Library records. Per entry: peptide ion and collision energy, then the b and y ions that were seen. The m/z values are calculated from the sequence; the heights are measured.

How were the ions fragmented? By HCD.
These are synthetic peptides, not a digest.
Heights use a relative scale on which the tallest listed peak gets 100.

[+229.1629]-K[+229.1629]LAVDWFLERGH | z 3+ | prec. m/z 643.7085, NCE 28
156.077: 62 = y1
213.098: 5 = y2
294.218: 7 = b1 2+
350.760: 9 = b2 2+
369.199: 5 = y3
386.278: 28 = b3 2+
435.812: 22 = b4 2+
472.741: 4 = y7 2+
493.326: 100 = b5 2+
498.242: 3 = y4
586.366: 11 = b6 2+
611.326: 10 = y5
659.900: 9 = b7 2+
716.442: 6 = b8 2+
758.394: 10 = y6
944.474: 27 = y7
1059.501: 10 = y8
1158.569: 3 = y9

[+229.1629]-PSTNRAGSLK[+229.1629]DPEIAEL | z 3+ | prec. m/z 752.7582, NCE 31
393.227: 7 = b5 2+
671.361: 30 = y6
735.943: 4 = b10 2+
785.447: 7 = b5
793.457: 100 = b11 2+
906.504: 7 = b13 2+
963.046: 4 = b14 2+
998.565: 4 = b15 2+

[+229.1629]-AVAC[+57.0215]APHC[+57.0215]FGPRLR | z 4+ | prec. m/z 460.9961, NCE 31
175.119: 5 = y1
288.203: 1 = y2
301.207: 7 = b1
348.184: 8 = y8 3+
373.227: 2 = y6 2+
380.535: 26 = y9 3+
400.276: 19 = b2
404.214: 2 = y10 3+
453.242: 18 = y7 2+
457.557: 1 = y11 3+
468.750: 1 = b7 2+
471.313: 35 = b3
514.259: 1 = y13 3+
518.594: 1 = b12 3+
521.772: 34 = y8 2+
548.765: 1 = b8 2+
570.298: 100 = y9 2+
598.378: 1 = y5
605.817: 15 = y10 2+
631.344: 26 = b4
650.810: 1 = b10 2+
685.832: 8 = y11 2+
702.381: 13 = b5
721.351: 5 = y12 2+
745.447: 2 = y6
770.885: 2 = y13 2+
905.477: 3 = y7

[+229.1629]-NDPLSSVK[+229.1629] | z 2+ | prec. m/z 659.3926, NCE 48
344.213: 43 = b1
376.276: 35 = y1
459.240: 100 = b2
475.344: 10 = y2
556.293: 8 = b3
562.376: 9 = y3
649.408: 12 = y4
669.377: 6 = b4
756.409: 4 = b5
762.492: 3 = y5
843.441: 2 = b6
859.545: 9 = y6

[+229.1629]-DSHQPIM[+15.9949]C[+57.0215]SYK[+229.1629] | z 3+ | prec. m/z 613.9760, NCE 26
285.148: 1 = b3 2+
345.197: 4 = b1
349.177: 59 = b4 2+
376.276: 14 = y1
393.704: 2 = y4 2+
397.703: 19 = b5 2+
432.229: 2 = b2
454.245: 50 = b6 2+
467.222: 16 = y5 2+
523.764: 2 = y6 2+
527.763: 31 = b7 2+
539.339: 18 = y2
569.288: 36 = b3
572.291: 100 = y7 2+
607.778: 9 = b8 2+
626.371: 20 = y3
636.320: 14 = y8 2+
651.294: 6 = b9 2+
697.347: 81 = b4
732.826: 3 = b10 2+
748.365: 3 = y10 2+
786.402: 34 = y4
907.484: 8 = b6
933.437: 35 = y5
1046.521: 3 = y6
1054.519: 2 = b7
1143.574: 13 = y7

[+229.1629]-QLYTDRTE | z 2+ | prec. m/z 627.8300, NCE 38
148.060: 17 = y1
249.108: 23 = y2
358.229: 82 = b1
405.209: 100 = y3
471.313: 48 = b2
503.780: 32 = b6 2+
634.376: 46 = b3
735.424: 26 = b4
784.347: 22 = y6
850.451: 68 = b5
897.431: 54 = y7

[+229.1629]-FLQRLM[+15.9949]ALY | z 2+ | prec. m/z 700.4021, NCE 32
182.081: 18 = y1
295.165: 22 = y2
366.202: 3 = y3
377.239: 40 = b1
387.745: 33 = b4 2+
444.287: 11 = b5 2+
490.323: 28 = b2
517.805: 19 = b6 2+
553.323: 41 = b7 2+
609.865: 100 = b8 2+
618.381: 26 = b3
774.482: 8 = b4
782.423: 4 = y6
887.566: 4 = b5
910.482: 8 = y7
1023.566: 23 = y8
1034.602: 3 = b6
1105.639: 3 = b7
1218.723: 2 = b8

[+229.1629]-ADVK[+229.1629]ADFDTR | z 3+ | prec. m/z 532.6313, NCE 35
175.119: 6 = y1
276.167: 93 = y2
301.207: 2 = b1
416.234: 10 = b2
436.784: 4 = b4 2+
472.302: 2 = b5 2+
515.303: 2 = b3
529.816: 30 = b6 2+
538.262: 6 = y4
590.830: 5 = y8 2+
603.350: 4 = b7 2+
648.343: 1 = y9 2+
660.864: 100 = b8 2+
711.387: 3 = b9 2+

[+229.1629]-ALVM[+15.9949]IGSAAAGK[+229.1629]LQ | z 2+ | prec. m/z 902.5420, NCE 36
147.076: 8 = y1
301.207: 67 = b1
414.291: 100 = b2
513.360: 83 = b3
617.418: 10 = y3
660.395: 25 = b4
674.440: 30 = y4
745.477: 25 = y5
772.965: 10 = b12 2+
773.479: 15 = b5
816.514: 22 = y6
829.507: 10 = b13 2+
830.501: 5 = b6
887.551: 18 = y7
917.533: 5 = b7
974.583: 12 = y8
988.570: 5 = b8
1031.605: 50 = y9
1059.607: 5 = b9
1130.644: 2 = b10
1144.689: 20 = y10
1291.724: 5 = y11

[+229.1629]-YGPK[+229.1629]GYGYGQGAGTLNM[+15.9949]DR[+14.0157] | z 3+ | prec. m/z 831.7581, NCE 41
189.135: 100 = y1
304.162: 19 = y2
393.234: 39 = b1
450.255: 26 = b2
452.786: 11 = b4 2+
481.297: 12 = b5 2+
547.308: 2 = b3
562.829: 18 = b6 2+
565.240: 2 = y4
591.340: 28 = b7 2+
672.871: 15 = b8 2+
678.324: 1 = y5
701.382: 16 = b9 2+
765.411: 19 = b10 2+
793.922: 21 = b11 2+
829.441: 13 = b12 2+
857.951: 13 = b13 2+
904.566: 3 = b4
907.430: 1 = y8
908.475: 7 = b14 2+
961.587: 3 = b5
965.017: 2 = b15 2+
1022.039: 3 = b16 2+
1124.651: 3 = b6
1181.672: 3 = b7
1344.735: 3 = b8
1401.757: 2 = b9